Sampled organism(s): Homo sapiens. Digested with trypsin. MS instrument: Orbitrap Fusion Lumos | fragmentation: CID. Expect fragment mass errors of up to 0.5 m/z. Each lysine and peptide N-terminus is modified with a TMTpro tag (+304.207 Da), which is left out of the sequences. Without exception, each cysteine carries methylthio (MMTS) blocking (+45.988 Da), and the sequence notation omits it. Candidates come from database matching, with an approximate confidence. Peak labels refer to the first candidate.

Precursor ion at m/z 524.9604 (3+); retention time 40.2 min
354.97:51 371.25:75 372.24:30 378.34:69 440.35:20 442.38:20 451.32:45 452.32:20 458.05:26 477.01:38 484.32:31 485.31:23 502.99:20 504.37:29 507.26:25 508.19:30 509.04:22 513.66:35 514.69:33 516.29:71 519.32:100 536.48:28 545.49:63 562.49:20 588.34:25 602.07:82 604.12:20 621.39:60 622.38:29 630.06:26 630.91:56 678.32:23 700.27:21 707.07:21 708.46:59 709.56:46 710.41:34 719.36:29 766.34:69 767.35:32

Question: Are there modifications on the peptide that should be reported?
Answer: No reportable modification.

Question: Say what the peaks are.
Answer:
- y3 +PVR, 371.25
- y4 +I, 484.32
- y5 +H, 621.39
- y6 +S, 708.46
- y6++, 354.97
- b5, 766.34
- b7++ +VS, 477.01
- b8++ +H, 545.49
- b9++ +I, 602.07
- b8-H2O++, 536.48
- y5 iso1, 622.38
- b5 iso1, 767.35

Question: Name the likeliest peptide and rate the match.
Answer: SESSAVSHIPVR
How sure: almost certain

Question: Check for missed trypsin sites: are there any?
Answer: No missed sites.

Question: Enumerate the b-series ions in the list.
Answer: b5, b7, b8 and b9.

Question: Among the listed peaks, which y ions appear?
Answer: y3, y4, y5 and y6.

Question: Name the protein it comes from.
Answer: Ankyrin-3 (ANK3, Q12955), residues 2952 to 2963.